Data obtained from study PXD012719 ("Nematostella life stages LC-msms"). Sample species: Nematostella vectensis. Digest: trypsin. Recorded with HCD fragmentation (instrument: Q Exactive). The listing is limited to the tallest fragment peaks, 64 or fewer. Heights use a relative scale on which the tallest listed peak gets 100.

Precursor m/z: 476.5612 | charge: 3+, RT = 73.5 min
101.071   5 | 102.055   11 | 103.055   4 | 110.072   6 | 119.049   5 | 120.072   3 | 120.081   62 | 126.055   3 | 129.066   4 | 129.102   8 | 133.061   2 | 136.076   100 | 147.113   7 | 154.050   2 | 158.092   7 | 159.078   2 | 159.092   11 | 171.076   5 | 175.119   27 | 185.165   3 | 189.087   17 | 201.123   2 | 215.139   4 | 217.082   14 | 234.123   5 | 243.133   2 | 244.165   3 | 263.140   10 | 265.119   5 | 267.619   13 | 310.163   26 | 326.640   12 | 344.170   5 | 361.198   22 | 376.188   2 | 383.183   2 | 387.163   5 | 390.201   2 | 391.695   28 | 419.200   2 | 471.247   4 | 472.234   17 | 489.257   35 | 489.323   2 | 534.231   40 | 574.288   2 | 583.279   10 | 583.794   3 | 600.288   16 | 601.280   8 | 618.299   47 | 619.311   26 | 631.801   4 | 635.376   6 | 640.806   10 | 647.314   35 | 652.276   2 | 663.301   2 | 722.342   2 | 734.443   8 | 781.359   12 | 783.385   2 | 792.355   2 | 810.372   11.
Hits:
- FDRDIYEQWR | 99%
PTMs: none
Molecular formula: C65H90N18O19
Error: -0.8 ppm
Share of listed intensity explained: 66%
Cleavages seen: 8 of 9
Protein's organism: Nematostella vectensis
Observed mass: 1426.662 Da
Order not fixed by the main ion series: D2-R3
Ions assigned:
ion	m/z
y1	175.119
y2	361.198
y3	489.257
y4	618.299
y5	781.359
y9++	640.806
b3	419.200
b4	534.231
b4++	267.619
b5	647.314
b6	810.372
y1-NH3	158.092
y2-NH3	344.170
y3-H2O	471.247
y3-NH3	472.234
y4-H2O	600.288
y8-H2O++	574.288
y9-H2O++	631.801
int. DRD	387.163
immonium Q	101.071
immonium E	102.055
immonium F	120.081
immonium Y	136.076
immonium W	159.092